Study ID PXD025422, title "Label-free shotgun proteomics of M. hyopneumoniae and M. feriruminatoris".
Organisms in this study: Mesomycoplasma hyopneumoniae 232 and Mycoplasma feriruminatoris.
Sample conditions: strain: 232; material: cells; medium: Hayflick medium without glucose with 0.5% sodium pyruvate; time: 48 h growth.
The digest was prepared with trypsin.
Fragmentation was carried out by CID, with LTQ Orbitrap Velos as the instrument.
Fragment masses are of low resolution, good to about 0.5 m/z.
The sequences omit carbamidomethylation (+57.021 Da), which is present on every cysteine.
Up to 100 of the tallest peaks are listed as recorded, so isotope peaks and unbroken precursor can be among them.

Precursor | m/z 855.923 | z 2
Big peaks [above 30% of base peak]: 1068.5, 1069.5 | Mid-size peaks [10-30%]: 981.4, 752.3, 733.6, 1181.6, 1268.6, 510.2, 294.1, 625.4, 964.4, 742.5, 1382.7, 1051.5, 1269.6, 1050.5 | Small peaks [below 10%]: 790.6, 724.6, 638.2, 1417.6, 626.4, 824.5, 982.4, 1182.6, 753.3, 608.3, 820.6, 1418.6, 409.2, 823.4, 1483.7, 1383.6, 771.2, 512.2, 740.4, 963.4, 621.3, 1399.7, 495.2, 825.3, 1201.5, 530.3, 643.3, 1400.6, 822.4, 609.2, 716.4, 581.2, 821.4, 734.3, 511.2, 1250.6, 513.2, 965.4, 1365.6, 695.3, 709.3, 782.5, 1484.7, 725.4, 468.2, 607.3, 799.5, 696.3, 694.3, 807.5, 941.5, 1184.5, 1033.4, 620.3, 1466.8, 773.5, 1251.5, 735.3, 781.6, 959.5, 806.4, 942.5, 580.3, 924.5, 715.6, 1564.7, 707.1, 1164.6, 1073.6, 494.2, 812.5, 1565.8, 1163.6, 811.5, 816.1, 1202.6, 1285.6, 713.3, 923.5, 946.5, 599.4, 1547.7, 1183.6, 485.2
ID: INTNSLSQTNQTDFK 90%
Mods: none; Share of listed intensity explained: 68%; Cleavages seen: 12 of 14; Species: Mesomycoplasma hyopneumoniae; Neutral mass: 1709.831 Da; Residues whose order the peaks leave open: I1-N2, Q8-T9
Ion assignments:
y2	294.1
y3	409.2
y4	510.2
y4 isotope	511.2
b5-H2O	512.2
b5	530.3
y5-H2O	620.3
y5-NH3	621.3
b6-H2O	625.4
y5	638.2
b6	643.3
b7-NH3	713.3
y13^2	742.5
y6	752.3
y6 isotope	753.3
b9-H2O	941.5
b9	959.5
y8-H2O	963.4
y8-NH3	964.4
y8-NH3 isotope	965.4
y8	981.4
y8 isotope	982.4
y9-H2O	1050.5
y9-NH3	1051.5
y9	1068.5
y9 isotope	1069.5
b10	1073.6
y10-H2O	1163.6
y10	1181.6
y10 isotope	1182.6
b11-NH3	1184.5
b11	1201.5
b11 isotope	1202.6
y11-H2O	1250.6
y11	1268.6
y11 isotope	1269.6
b12-NH3	1285.6
y12-NH3	1365.6
y12	1382.7
y12 isotope	1383.6
b13-H2O	1399.7
b13	1417.6
b13 isotope	1418.6
y13	1483.7
y13 isotope	1484.7
b14-NH3	1547.7
b14	1564.7
b14 isotope	1565.8